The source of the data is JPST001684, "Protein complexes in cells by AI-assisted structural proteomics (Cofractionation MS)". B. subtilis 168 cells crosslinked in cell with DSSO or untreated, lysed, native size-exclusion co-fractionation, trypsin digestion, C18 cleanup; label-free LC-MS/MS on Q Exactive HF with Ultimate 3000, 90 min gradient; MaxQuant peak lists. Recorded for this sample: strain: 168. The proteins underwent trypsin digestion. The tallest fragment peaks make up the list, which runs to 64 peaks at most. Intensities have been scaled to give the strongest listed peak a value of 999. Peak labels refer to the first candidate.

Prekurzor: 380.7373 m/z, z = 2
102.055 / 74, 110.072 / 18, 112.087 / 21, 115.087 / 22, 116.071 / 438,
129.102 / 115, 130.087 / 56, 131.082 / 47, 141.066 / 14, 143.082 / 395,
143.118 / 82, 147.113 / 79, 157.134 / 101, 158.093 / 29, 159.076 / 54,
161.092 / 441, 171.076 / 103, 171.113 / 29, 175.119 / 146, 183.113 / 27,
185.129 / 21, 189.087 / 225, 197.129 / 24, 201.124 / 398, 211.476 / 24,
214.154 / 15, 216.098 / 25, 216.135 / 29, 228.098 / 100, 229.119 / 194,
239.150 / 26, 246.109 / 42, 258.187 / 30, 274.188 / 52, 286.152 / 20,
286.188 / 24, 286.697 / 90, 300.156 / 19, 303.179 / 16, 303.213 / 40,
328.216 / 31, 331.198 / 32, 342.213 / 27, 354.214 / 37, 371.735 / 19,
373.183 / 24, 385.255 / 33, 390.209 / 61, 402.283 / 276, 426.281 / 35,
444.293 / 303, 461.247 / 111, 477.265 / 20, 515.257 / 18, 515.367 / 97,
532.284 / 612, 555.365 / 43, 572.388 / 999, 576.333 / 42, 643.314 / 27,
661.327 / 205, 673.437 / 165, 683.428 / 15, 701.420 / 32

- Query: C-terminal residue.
  Residue: lysine (K).

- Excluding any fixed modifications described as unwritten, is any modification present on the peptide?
  Nope.

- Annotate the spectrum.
  147.113,y1 +K
303.213,y2 +R
402.283,y3 +V
515.367,y4 +I
258.187,y4^2+
572.388,y5 +G
286.697,y5^2+
673.437,y6 +T
189.087,b2 +ST
246.109,b3 +G
129.102,y1-18
130.087,y1-17
286.188,y2-17
385.255,y3-17
555.365,y5-17
328.216,y6-18^2+
171.076,b2-18
228.098,b3-18
161.092,a2
371.735,p-18^2+
131.082,int(TG-28)
141.066,int(TG-18)
143.118,int(GI-28)
159.076,int(TG)
171.113,int(GI)
426.281,int(GIVR)
112.087,R-17 immonium

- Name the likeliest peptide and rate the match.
  STGIVRK
Estimated confidence: almost certain, 99%

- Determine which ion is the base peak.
  The peak at m/z 572.388 is y5: the last 5 residues (GIVRK), charge 1+.

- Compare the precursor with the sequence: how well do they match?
  Taking 380.7374 as the calculated m/z, the error equals -0.3 ppm.